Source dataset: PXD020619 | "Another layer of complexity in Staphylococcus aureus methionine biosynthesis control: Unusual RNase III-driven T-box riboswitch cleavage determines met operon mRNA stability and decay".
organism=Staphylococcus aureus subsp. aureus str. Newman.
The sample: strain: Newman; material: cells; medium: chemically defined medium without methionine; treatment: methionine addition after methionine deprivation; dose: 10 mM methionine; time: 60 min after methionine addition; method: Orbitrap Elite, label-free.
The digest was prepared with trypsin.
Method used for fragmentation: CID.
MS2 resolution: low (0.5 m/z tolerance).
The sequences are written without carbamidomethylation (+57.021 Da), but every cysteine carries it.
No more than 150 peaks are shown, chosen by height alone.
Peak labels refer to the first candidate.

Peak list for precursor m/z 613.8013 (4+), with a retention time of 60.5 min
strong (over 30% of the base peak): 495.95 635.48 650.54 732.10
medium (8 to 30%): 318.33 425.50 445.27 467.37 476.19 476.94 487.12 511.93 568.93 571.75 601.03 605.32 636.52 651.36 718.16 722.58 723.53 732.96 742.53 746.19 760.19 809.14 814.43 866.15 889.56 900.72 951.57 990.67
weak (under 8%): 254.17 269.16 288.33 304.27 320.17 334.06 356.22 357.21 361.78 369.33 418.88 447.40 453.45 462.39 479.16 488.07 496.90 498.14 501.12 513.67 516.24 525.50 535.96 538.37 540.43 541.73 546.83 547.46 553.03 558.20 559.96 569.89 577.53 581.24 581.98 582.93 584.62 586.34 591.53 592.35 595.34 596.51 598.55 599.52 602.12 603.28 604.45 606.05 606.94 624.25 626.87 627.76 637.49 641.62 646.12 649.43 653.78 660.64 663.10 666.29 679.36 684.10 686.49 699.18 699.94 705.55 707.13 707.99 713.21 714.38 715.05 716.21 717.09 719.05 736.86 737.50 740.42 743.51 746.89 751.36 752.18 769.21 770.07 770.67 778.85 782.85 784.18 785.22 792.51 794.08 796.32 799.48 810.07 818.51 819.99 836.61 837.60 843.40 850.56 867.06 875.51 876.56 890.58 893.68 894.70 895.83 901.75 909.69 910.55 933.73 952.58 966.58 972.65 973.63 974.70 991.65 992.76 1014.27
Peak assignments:
288.33 → y2
425.50 → y3
538.37 → y4
635.48 → y5
318.33 → y5^2
722.58 → y6
836.61 → y7
893.68 → y8
990.67 → y9
495.95 → y9^2
686.49 → b6
814.43 → b8
951.57 → b9
511.93 → b10^2
568.93 → b11^2
650.54 → b12^2
732.10 → b13^2
809.14 → b15^2
866.15 → b16^2
742.53 → y13-18^2
900.72 → b17-18^2
723.53 → y6+i
837.60 → y7+i
894.70 → y8+i
952.58 → b9+i
991.65 → y9+i
Top candidate: M[+15.9949]VEVT[-18.0106]QGAHANYYPGNSPLHLR, probability 45%; or M[+15.9949]VE[-18.0106]VTQGAHANYYPGNSPLHLR, probability 40%
Species: Staphylococcus aureus; Observed mass: 2451.176 Da